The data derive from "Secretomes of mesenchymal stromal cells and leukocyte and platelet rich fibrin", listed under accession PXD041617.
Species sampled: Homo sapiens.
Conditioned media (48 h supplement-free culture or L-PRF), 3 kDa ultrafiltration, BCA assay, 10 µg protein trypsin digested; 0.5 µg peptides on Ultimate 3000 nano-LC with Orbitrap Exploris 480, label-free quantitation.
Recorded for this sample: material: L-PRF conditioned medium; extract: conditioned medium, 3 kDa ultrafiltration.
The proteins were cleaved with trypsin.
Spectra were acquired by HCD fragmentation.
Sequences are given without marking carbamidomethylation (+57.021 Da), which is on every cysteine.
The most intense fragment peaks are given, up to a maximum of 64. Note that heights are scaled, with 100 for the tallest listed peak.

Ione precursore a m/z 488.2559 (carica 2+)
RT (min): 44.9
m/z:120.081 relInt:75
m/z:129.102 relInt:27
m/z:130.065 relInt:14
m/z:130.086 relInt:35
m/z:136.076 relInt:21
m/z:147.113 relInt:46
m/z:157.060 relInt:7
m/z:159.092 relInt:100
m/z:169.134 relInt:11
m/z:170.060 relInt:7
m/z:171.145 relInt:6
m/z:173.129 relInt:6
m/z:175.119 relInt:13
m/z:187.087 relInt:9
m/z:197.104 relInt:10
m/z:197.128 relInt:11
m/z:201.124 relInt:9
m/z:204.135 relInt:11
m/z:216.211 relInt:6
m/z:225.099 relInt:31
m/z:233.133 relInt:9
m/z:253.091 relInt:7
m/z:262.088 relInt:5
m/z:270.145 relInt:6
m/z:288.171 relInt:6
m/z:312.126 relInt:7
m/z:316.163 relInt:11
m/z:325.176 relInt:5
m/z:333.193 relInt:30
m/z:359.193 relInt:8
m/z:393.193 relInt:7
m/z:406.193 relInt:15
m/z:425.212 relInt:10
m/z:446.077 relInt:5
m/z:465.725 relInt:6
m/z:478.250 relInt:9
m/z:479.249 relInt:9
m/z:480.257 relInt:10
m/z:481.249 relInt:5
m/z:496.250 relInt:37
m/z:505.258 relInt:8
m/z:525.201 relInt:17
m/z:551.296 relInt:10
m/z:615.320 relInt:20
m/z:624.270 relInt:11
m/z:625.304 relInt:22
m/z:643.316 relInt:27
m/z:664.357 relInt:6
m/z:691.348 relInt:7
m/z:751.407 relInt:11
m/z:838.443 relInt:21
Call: HSSLAFWK, secure
Modifications: none; Chemical formula: C47H66N12O11; Theoretical neutral mass: 974.4974 Da; Error: -0.2 ppm; Share of listed intensity explained: 71%; Cleavages seen: 7 of 7; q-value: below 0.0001; Protein match: Beta-2-glycoprotein 1 (APOH, P02749); Species: Homo sapiens; Neutral mass: 974.497 Da
Annotated peaks: 120.08 [F immonium], 129.10 [y1-H2O], 130.09 [y1-NH3], 147.11 [y1], 159.09 [W immonium], 173.13 [int(SL-CO)], 197.10 [a2], 201.12 [int(SL)], 225.10 [b2], 312.13 [b3], 316.16 [y2-NH3], 333.19 [y2], 359.19 [int(SSLA)], 406.19 [b7-H2O++], 425.21 [b4], 479.25 [precursor-H2O++], 480.26 [y3], 496.25 [b5], 551.30 [y4], 615.32 [a6], 625.30 [b6-H2O], 643.32 [b6], 751.41 [y6], 838.44 [y7]